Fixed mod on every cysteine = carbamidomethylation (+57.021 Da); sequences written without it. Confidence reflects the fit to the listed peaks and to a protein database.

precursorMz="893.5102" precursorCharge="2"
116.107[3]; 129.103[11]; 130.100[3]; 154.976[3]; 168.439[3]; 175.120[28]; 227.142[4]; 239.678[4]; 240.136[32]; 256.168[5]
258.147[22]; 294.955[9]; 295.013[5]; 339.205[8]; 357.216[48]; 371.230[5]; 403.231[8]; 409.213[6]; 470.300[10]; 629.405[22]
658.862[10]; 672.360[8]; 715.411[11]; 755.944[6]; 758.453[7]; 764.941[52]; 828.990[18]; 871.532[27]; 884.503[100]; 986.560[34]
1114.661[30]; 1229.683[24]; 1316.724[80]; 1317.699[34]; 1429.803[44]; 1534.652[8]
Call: EKVISDKDLELLLDR
Est. probability: 99%
Next best: none in contention
PTMs: none
Molecular formula: C78H136N20O27
Precursor mass error: +9.8 ppm
Intensity explained: 86%
Source protein: Lymphoid-specific helicase (HELLS, Q9NRZ9)
Location: 789-803
Organism: Homo sapiens
Peak identities:
175.120 y_1
403.231 y_3
629.405 y_5
758.453 y_6
871.532 y_7
986.560 y_8
1114.661 y_9
1229.683 y_10
1316.724 y_11
658.862 y_11^2
1429.803 y_12
715.411 y_12^2
764.941 y_13^2
828.990 y_14^2
258.147 b_2
357.216 b_3
470.300 b_4
672.360 b_6
755.944 y_13-H2O^2
240.136 b_2-H2O
339.205 b_3-H2O
884.503 p-H2O^2

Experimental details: Taxonomy: Homo sapiens. The sample was digested using trypsin. Fragmentation type: HCD.